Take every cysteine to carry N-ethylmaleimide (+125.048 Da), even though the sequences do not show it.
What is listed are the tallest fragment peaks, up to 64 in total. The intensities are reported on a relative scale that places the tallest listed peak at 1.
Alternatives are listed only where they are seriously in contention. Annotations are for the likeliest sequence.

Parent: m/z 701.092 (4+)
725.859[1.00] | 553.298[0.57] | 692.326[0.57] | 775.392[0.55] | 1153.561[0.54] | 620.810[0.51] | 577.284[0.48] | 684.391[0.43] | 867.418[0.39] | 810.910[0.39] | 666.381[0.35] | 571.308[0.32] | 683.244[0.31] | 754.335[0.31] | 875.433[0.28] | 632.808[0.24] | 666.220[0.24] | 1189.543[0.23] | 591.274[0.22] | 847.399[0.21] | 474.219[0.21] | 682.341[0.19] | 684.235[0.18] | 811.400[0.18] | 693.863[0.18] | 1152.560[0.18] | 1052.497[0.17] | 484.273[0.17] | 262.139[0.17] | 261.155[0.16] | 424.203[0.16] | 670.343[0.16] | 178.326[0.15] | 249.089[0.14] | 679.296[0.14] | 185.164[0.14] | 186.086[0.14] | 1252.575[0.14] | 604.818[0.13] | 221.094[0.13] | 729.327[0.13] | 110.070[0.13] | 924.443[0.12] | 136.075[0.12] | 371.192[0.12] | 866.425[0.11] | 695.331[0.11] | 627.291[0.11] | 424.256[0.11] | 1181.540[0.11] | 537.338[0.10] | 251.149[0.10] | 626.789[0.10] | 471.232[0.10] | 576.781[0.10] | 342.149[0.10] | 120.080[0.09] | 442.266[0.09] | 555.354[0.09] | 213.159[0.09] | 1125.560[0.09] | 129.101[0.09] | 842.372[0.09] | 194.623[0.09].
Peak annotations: [(262.139, "y2"), (474.219, "y4"), (632.808, "y11++"), (682.341, "y12++"), (725.859, "y13++"), (775.392, "y14++"), (810.910, "y15++"), (875.433, "y16++"), (866.425, "y23+++"), (342.149, "b5++"), (754.335, "b6"), (867.418, "b7"), (924.443, "b8"), (1052.497, "b9"), (1181.540, "b10"), (591.274, "b10++"), (1252.575, "b11"), (626.789, "b11++"), (129.101, "y1-H2O"), (693.863, "y13-CH4SO++"), (110.070, "Imm-H"), (120.080, "Imm-F"), (627.291, "b11++ M+1")]
Ranked matches:
1) GFCHLAIGQEAVSVGM[+15.9949]HHAIKPDDK (very high, 99%)
Modifications: oxidation on M16; Monoisotopic mass: 2800.3425 Da; Intensity explained: 39%; Cleavages seen: 13 of 24; Precursor neutral mass: 2800.339 Da; Stretches of unproven order: G1-F2, C3-L5, G15-K21, P22-D23, D24-K25

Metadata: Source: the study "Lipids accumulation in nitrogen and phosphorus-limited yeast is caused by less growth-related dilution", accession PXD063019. The study covers Yarrowia lipolytica and Rhodotorula toruloides. The sample: strain: IFO0880; material: cells; method: label-free data-dependent acquisition, Orbitrap Fusion Lumos. Digestion: trypsin. The fragmentation method was HCD.